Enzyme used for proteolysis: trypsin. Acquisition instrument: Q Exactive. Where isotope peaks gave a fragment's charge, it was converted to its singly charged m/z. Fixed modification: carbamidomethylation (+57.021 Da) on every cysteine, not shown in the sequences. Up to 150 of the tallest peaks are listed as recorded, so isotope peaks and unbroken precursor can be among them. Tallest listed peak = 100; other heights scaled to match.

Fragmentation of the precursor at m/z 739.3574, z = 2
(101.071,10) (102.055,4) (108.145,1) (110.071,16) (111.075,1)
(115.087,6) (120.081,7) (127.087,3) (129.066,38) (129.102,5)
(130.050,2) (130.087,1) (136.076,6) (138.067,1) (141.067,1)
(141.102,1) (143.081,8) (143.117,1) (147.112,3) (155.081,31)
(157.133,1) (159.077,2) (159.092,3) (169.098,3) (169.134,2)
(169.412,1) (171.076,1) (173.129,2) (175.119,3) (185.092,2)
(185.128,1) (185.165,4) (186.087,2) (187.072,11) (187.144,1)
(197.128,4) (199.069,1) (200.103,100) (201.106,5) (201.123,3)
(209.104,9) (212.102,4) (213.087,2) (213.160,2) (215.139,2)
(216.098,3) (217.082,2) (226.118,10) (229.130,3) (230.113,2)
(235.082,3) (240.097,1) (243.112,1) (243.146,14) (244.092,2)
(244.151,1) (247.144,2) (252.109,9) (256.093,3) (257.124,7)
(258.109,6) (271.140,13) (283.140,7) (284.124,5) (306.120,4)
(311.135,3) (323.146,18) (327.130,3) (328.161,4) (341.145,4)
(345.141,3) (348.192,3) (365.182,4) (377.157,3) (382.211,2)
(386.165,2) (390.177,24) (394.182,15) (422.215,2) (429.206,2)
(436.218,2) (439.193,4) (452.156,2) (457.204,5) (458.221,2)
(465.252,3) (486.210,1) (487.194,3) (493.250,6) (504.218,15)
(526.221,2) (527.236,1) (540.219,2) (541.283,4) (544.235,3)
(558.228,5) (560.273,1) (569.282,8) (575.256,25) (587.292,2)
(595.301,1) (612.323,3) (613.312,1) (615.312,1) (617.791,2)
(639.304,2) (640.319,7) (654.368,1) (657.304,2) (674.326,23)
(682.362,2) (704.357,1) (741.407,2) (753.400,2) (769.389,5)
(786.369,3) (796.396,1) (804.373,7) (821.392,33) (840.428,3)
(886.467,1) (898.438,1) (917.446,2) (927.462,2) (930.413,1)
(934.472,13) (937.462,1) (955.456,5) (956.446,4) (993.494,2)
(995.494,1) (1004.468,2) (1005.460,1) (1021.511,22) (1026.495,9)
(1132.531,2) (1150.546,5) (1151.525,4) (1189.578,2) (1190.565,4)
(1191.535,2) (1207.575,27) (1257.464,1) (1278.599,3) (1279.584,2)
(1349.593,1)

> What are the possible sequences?
#1 GAAAGESLFVANHAY, probability 99%

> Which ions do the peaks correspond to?
390.177 (y3), 504.218 (y4), 575.256 (y5), 674.326 (y6), 821.392 (y7), 934.472 (y8), 1021.511 (y9), 1150.546 (y10), 1207.575 (y11), 1278.599 (y12), 129.066 (b2), 200.103 (b3), 271.140 (b4), 328.161 (b5), 457.204 (b6), 544.235 (b7), 486.210 (y4-H2O), 487.194 (y4-NH3), 558.228 (y5-NH3), 657.304 (y6-NH3), 917.446 (y8-NH3), 1132.531 (y10-H2O), 439.193 (b6-H2O), 526.221 (b7-H2O), 639.304 (b8-H2O), 786.369 (b9-H2O), 101.071 (a2), 243.146 (a4), 429.206 (a6), 115.087 (internal AA-CO), 143.081 (internal AA), 159.077 (internal GE-CO), 173.129 (internal SL-CO), 186.087 (internal AN), 187.072 (internal GE), 199.069 (internal ES-H2O), 201.123 (internal SL), 209.104 (internal HA), 217.082 (internal ES), 240.097 (internal AGE-H2O), 247.144 (internal FV), 252.109 (internal NH), 258.109 (internal AGE), 323.146 (internal ANH), 345.141 (internal AGES), 348.192 (internal SLF), 394.182 (internal ANHA), 422.215 (internal VANH), 102.055 (imm(E)), 110.071 (imm(H)), 120.081 (imm(F)), 136.076 (imm(Y)), 111.075 (imm(H)+i), 201.106 (b3+i), 244.151 (a4+i)

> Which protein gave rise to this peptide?
Fructose-bisphosphate aldolase (aldoab, Q6P043), residues 350 to 364 (not unique: other genes encoding it, 1).

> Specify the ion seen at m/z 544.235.
The peak at m/z 544.235 is assigned to b7, which represents the first 7 residues (GAAAGES), charge 1+.

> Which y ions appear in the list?
y3, y4, y5, y6, y7, y8, y9, y10, y11 and y12.

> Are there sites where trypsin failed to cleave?
Zero.